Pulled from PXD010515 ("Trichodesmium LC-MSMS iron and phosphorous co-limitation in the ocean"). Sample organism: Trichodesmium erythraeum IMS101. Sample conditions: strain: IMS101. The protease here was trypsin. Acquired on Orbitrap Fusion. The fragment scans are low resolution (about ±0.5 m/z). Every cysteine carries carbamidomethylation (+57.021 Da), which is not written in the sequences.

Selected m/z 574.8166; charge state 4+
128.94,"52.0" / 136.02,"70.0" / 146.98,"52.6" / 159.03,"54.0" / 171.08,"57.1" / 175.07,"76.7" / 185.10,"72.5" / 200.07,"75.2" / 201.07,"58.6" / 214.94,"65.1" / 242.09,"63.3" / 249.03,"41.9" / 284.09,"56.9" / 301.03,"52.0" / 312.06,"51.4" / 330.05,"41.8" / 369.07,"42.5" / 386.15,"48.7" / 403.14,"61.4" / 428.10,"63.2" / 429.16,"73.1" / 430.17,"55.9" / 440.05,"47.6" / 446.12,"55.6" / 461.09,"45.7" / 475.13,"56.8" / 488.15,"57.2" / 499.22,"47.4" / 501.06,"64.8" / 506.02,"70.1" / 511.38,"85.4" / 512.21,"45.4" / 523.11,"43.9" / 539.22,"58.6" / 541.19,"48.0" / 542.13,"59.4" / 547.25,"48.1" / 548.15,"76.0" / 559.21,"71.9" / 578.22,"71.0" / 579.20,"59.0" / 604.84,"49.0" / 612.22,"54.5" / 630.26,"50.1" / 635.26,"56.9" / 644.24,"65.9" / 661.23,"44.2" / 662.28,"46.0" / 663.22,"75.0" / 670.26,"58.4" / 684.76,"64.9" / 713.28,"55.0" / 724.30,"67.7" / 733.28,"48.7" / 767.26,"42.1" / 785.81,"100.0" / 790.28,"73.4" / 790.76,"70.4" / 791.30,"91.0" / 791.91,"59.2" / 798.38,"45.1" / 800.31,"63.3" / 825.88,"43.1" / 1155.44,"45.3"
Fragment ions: 146.98 -> y1, 661.23 -> y5, 798.38 -> y6, 1155.44 -> y9, 635.26 -> y10++, 785.81 -> y13++, 446.12 -> b4, 559.21 -> b5, 630.26 -> b6, 200.07 -> a2, 136.02 -> imm(Y)
Proposed peptide: QVAFLAPTTVLTQQHYHTLK
P(correct): 99%
Modifications: none
Chemical formula: C106H166N28O29
Monoisotopic mass: 2295.2376 Da
Error: -0.1 ppm
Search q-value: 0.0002
Protein: Transcription-repair-coupling factor (mfd, Q114Y2)